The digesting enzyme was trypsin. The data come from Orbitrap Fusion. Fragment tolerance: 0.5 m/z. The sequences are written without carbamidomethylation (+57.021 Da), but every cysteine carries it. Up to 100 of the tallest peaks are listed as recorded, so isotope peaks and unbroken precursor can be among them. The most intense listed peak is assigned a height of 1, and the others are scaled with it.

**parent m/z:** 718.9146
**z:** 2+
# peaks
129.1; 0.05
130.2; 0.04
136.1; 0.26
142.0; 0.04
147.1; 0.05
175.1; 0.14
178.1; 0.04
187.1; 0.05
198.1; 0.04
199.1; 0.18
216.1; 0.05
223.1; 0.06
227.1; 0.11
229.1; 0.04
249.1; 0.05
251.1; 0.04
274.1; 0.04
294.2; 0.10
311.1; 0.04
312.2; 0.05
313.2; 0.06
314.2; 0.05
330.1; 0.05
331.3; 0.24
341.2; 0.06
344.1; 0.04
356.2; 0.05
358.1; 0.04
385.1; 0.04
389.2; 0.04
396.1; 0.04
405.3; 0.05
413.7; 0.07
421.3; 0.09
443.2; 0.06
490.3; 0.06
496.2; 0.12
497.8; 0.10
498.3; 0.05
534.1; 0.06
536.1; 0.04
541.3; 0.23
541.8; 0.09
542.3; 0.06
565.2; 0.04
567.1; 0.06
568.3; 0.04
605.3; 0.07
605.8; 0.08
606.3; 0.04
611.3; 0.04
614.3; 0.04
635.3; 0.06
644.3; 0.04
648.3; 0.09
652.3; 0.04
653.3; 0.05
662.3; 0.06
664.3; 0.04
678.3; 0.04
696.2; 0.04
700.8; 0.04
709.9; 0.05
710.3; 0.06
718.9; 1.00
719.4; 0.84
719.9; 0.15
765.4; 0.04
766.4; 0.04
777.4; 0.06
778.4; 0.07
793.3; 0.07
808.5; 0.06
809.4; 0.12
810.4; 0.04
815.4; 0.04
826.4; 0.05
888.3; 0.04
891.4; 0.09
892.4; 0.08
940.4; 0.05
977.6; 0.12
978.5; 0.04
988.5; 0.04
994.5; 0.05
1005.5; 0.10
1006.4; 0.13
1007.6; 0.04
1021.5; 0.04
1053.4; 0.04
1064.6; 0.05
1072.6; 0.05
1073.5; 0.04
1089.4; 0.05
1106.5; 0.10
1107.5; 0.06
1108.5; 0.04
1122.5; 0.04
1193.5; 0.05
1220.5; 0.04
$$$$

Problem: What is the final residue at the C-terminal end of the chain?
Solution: R, arginine.

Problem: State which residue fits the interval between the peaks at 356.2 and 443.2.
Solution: The spacing comes out at 87.0. That corresponds to serine (S), residue mass 87.0.

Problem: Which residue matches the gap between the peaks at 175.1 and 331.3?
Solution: The separation is 156.2, consistent with arginine (R) at residue mass 156.1.

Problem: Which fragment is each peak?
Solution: [(175.1, "y1 +R"), (331.3, "y2 +R"), (826.4, "y7"), (413.7, "y7++"), (994.5, "y9 +PA"), (497.8, "y9++"), (541.3, "y10++ +S"), (605.8, "y11++ +E"), (227.1, "b2 +LL"), (356.2, "b3 +E"), (443.2, "b4 +S"), (611.3, "b6 +PA"), (765.4, "b8 +PG"), (1106.5, "b11 +IID"), (313.2, "y2-H2O"), (808.5, "y7-H2O"), (1064.6, "y10-NH3"), (199.1, "a2"), (709.9, "parent-H2O++"), (1107.5, "b11 M+1")]

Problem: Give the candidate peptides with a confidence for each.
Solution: LLESPAPGIIDRR
How sure: confident
Close rivals: none close

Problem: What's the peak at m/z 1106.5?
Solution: Ion: b11. m/z: 1106.5. Corresponds to the first 11 residues (LLESPAPGIID), charge 1+.

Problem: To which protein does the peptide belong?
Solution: ATP synthase subunit alpha (atpA, Q112Z6), residues 129 to 141.